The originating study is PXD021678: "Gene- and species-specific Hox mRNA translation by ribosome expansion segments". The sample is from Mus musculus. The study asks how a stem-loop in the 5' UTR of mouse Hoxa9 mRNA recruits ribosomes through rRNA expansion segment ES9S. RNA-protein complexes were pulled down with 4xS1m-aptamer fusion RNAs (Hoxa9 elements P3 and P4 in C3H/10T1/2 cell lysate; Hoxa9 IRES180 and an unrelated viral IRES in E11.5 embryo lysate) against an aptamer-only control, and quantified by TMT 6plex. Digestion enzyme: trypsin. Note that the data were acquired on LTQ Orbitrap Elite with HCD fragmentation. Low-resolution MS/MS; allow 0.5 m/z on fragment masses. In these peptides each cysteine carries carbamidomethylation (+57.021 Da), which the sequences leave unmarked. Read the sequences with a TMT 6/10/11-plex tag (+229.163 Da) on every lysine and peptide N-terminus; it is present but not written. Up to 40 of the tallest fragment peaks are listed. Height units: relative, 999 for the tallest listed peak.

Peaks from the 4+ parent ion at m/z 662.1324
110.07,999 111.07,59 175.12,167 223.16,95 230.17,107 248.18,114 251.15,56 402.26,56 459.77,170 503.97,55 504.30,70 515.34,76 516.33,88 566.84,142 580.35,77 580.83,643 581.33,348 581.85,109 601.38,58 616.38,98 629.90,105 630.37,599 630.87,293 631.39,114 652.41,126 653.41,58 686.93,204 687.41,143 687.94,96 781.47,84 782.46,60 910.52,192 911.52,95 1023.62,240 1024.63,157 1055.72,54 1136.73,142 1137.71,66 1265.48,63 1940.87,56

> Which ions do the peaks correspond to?
175.12 y1, 515.34 y4, 652.41 y5, 781.47 y6, 910.52 y7, 1023.62 y8, 1136.73 y9, 402.26 b3^2, 459.77 b4^2, 516.33 b5^2, 580.83 b6^2, 630.37 b7^2, 686.93 b8^2, 504.30 b9^3, 110.07 imm(H), 653.41 y5 isotope, 911.52 y7 isotope, 1024.63 y8 isotope, 1137.71 y9 isotope

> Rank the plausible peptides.
* TKDDLEVIHLIEEHQLVR (confidence 0.99)

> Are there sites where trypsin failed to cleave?
The enzyme failed to cut after K2, giving a count of 1.